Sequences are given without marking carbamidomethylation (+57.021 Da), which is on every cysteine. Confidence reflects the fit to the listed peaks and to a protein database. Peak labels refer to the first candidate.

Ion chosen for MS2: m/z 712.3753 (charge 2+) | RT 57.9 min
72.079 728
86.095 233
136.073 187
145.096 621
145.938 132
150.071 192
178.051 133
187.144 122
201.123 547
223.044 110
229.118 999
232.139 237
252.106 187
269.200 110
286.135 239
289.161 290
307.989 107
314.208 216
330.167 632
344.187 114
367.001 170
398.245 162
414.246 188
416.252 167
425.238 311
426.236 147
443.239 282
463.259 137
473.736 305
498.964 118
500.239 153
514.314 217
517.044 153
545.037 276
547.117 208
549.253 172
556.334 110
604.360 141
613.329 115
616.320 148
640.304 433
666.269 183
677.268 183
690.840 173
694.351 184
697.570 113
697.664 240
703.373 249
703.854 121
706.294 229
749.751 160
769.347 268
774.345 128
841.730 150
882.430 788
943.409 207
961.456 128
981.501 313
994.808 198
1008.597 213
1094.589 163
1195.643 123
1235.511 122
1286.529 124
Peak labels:
232.139 y2 +GR
289.161 y3 +G
640.304 y6 +STY
769.347 y7 +E
882.430 y8 +L
981.501 y9 +V
1094.589 y10 +L
1195.643 y11 +T
229.118 b2 +VE
330.167 b3 +T
425.238 b4-H2O
201.123 a2
703.373 prec-H2O++
703.854 prec-NH3++
314.208 TLV internal
72.079 Imm-V
86.095 Imm-L/I
136.073 Imm-Y
Peptide: VETLVLESTYGGR
Confidence: firm
Modifications: none; Monoisotopic mass: 1422.7355 Da; Explained intensity: 46%; Protein: Transcription termination factor FttA (epf2, I3R2V9); Taxon: Haloferax mediterranei; Neutral mass: 1422.736 Da; Order not shown by the fragments: V1-E2, S8-Y10, G12-R13

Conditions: Organism of origin: Haloferax mediterranei ATCC 33500. The peptides result from digestion with trypsin. Which fragmentation method? CID.